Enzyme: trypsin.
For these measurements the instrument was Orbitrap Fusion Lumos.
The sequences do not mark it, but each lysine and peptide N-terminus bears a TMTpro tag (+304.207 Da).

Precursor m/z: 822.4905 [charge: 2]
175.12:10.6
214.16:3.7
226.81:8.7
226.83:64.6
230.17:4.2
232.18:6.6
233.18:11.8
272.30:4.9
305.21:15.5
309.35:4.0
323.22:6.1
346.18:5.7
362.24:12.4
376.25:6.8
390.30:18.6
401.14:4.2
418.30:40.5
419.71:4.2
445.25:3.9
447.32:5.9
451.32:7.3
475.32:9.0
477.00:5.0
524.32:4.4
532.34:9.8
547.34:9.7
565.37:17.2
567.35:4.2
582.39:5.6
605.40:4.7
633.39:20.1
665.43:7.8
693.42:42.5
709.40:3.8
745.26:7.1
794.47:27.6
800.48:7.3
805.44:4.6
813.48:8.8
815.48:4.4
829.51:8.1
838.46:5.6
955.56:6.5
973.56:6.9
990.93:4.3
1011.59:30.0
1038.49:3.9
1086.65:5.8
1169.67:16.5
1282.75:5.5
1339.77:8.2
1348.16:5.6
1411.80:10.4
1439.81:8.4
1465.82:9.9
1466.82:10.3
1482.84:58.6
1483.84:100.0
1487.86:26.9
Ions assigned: 1011.59 = y10; 633.39 = b4; 1169.67 = y12; 305.21 = intact tag; 362.24 = b1; 175.12 = y1; 532.34 = b3; 475.32 = b2; 813.48 = parent-H2O²⁺; 829.51 = b6; 973.56 = b8; 955.56 = b8-H2O; 447.32 = a2; 1086.65 = b9; 346.18 = y3; 1282.75 = y13; 605.40 = a4; 815.48 = y8; 567.35 = int. PVGSLL; 445.25 = y4
Best candidate: GLGTPVGSLLVGNR
Confidence: high
Competing matches: nothing close
Modifications: only the fixed ones
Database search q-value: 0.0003
Precursor neutral mass: 1642.966 Da
Order not shown by the fragments: P5-V6, G7-S8, G12-N13